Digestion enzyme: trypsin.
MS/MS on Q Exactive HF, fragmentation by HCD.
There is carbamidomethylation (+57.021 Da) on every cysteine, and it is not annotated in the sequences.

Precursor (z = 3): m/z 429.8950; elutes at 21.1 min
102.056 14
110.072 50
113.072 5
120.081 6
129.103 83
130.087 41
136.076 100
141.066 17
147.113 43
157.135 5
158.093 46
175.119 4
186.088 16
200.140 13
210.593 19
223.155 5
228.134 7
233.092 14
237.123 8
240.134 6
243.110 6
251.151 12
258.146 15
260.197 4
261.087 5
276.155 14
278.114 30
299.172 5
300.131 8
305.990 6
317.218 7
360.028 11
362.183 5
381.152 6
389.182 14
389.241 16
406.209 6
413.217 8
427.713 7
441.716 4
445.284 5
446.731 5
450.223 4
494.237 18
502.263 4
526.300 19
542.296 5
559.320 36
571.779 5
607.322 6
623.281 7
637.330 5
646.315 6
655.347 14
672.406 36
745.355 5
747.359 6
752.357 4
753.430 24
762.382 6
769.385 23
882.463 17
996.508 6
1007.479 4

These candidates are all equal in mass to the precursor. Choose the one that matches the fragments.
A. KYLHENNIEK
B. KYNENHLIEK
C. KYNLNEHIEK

C: KYNLNEHIEK. Ion types: b and y; matched: 5 for A, 8 for B and 11 for C.

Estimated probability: 0.99
Fragment annotation: 147.113 y1, 276.155 y2, 389.241 y3, 526.300 y4, 655.347 y5, 769.385 y6, 882.463 y7, 996.508 y8, 406.209 b3, 762.382 b6, 450.223 b7^2, 129.103 y1-18, 130.087 y1-17, 258.146 y2-18, 637.330 y5-18, 752.357 y6-17, 571.779 y9-17^2, 389.182 b3-17, 502.263 b4-17, 745.355 b6-17, 441.716 b7-17^2, 200.140 int NL-28, 223.155 int HI-28, 228.134 int NL, 251.151 int HI, 278.114 int YN, 381.152 int NEH, 494.237 int LNEH, 102.056 imm. E, 110.072 imm. H, 136.076 imm. Y